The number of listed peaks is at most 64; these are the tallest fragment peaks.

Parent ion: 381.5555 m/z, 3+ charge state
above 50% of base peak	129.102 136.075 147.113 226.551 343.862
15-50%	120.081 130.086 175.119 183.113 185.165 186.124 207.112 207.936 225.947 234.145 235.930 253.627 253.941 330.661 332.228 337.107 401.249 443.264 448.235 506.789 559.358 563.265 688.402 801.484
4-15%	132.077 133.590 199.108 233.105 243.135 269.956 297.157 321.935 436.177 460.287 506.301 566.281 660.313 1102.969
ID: GGQVLEVQGKK
Confidence in the match: 0.99
Close rivals: none in contention
Modified residues: none | Calculated mass: 1141.6455 Da | Intensity explained: 28% | Bond coverage: 6 of 10 | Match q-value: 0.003 | Neutral mass: 1141.645 Da
Annotated peaks: y1-H2O = 129.102; y1 = 147.113; y6 = 688.402; y5 = 559.358; y1-NH3 = 130.086; y7++ = 401.249; y3 = 332.228; y4-NH3 = 443.264; y7 = 801.484; y4 = 460.287; y9-NH3++ = 506.301

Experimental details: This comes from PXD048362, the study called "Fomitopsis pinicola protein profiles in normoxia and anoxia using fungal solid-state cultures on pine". Taxonomy: Fomitopsis pinicola. enzyme=trypsin. Analysis was carried out on Orbitrap Exploris 480.